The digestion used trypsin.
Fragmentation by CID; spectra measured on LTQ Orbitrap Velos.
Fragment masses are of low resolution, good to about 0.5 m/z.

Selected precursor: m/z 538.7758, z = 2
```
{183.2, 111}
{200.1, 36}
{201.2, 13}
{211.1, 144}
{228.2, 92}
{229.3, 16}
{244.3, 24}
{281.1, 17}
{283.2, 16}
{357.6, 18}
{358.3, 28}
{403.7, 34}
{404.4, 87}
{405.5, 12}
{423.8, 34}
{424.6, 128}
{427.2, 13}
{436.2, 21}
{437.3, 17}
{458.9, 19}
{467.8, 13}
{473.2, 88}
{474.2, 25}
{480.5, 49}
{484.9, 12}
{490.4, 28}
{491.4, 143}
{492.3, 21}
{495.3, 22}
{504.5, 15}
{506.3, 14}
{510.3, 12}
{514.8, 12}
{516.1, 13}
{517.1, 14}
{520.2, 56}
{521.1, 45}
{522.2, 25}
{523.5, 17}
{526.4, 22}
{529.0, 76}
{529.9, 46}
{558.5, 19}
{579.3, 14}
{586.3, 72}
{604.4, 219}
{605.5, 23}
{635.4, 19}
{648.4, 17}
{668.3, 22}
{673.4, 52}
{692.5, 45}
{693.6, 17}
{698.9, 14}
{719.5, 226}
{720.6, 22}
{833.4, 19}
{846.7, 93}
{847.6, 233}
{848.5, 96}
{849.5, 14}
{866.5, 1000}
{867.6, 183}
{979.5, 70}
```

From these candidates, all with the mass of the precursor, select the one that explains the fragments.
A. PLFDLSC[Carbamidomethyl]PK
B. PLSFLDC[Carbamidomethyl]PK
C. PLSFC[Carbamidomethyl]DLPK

A fits best.

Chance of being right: 99%
Ions assigned: {"y2": 244.3, "y3": 404.4, "y4": 491.4, "y5": 604.4, "y6": 719.5, "y7": 866.5, "y8": 979.5, "y8^2": 490.4, "b2": 211.1, "b3": 358.3, "b4": 473.2, "b6": 673.4, "a2": 183.2, "y3 isotope": 405.5, "y4 isotope": 492.3, "y5 isotope": 605.5, "y6 isotope": 720.6, "y7 isotope": 867.6}